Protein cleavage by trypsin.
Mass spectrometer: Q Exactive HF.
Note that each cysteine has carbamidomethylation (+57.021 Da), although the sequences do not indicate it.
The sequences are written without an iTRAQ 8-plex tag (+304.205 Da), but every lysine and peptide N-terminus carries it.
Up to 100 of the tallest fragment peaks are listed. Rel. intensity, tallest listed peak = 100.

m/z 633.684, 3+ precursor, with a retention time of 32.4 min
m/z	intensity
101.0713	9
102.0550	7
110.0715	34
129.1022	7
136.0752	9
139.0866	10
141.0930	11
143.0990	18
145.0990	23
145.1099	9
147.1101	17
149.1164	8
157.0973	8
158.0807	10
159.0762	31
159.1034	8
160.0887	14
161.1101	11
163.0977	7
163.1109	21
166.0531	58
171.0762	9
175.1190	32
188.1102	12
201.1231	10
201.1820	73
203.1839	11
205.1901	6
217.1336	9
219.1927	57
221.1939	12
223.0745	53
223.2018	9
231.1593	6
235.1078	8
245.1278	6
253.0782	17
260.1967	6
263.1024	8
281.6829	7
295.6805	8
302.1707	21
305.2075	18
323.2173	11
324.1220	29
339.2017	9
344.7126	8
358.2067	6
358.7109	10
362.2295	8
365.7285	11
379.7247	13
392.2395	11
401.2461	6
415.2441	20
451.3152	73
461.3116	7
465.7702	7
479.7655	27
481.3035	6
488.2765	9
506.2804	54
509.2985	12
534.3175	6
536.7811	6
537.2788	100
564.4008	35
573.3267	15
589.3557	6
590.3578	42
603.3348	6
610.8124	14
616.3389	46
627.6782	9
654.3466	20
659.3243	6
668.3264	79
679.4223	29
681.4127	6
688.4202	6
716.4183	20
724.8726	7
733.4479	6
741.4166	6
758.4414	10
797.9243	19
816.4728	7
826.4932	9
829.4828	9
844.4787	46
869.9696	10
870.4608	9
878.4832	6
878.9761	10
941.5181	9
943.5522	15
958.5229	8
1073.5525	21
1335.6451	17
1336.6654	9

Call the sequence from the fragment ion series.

The precursor ion at m/z 633.684 carries charge 3+, so its neutral mass is 1898.030 Da.

Start at 19.018 (water plus a proton) and follow the y series from the C-terminus:
y1 451.3152: +432.2974 = K(+304.21)
y2 564.4008: +113.0856 = L/I
y3 679.4223: +115.0215 = D
y4 826.4932: +147.0709 = F
y5 941.5181: +115.0249 = D
The whole peptide (MH+) lies 957.52 above the last y ion, matching a stretch that the mass alone does not identify

The b ions, taken from the N-terminus, build up from a proton (1.007):
b1 461.3116: +460.3043 = R with the terminal +304.21
b2 590.3578: +129.0462 = E
b4 758.4414: +168.0836 = a gap that may be A + P (this step gives no order)
b5 829.4828: +71.0414 = A
b6 958.5229: +129.0401 = E
b7 1073.5525: +115.0296 = D
b9 1335.6451: +262.0926 = a gap that may be D + F, or M + M (this step gives no order)
Remainder from the last b ion to MH+ minus water: 545.38 = a gap that may be K(+304.21) + L/I (this step gives no order)

Reading, N- to C-terminus: RE[168.0836 Da]AEDFDLK (unresolved stretches are given as masses). I and L are not distinguished.

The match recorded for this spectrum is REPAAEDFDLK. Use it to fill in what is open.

168.0836 Da is PA, whose residues add up to 168.090.
Its calculated mass is 1898.036 Da, and the precursor gives 1898.030.

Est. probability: 0.99
Interpreted peaks: 537.2788 b7^2+, 668.3264 b9^2+, 451.3152 y1, 590.3578 b2, 564.4008 y2, 679.4223 y3, 479.7655 b6^2+, 1073.5525 b7, 415.2441 b5^2+, 1335.6451 b9, 573.3267 b2-17, 610.8124 b8^2+, 379.7247 b4^2+, 758.4414 b4, 829.4828 b5, 826.4932 y4, 627.6782 prec-18^3+, 941.5181 y5, 958.5229 b6, 295.6805 b2^2+, 724.8726 b10^2+, 102.0550 immonium E, 461.3116 b1, 741.4166 b4-17, 231.1593 b1^2+, 659.3243 b9-18^2+